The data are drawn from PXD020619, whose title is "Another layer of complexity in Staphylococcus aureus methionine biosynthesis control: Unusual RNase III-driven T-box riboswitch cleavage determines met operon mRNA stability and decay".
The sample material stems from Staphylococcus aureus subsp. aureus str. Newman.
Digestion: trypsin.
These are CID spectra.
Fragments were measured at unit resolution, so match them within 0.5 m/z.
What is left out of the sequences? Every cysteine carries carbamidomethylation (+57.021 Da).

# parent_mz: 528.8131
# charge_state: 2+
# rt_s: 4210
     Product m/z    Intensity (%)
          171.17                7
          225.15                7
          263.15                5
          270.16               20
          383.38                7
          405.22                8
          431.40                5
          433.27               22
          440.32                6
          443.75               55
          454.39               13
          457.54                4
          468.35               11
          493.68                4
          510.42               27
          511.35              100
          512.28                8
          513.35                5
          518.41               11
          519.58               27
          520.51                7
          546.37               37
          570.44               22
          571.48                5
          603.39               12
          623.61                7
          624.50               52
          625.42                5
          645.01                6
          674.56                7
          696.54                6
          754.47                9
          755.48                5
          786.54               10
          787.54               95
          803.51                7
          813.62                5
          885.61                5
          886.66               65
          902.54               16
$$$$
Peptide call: GIVYIGAEVK(+8) [confident, 99%]
PTMs: a heavy SILAC label on K10
Formula: C43[13C]6H81N9[15N]2O14
Monoisotopic mass: 1055.6106 Da
Precursor error: +0.9 ppm
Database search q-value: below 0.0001
Protein's organism: Staphylococcus aureus
Observed mass: 1055.612 Da
Residues whose order the peaks leave open: G1-I2
Peak labels:
383.38 → y3
454.39 → y4
511.35 → y5
624.50 → y6
787.54 → y7
886.66 → y8
443.75 → y8²⁺
171.17 → b2
270.16 → b3
433.27 → b4
546.37 → b5
603.39 → b6
674.56 → b7
803.51 → b8
902.54 → b9
405.22 → a4
518.41 → a5
512.28 → y5 M+1
625.42 → y6 M+1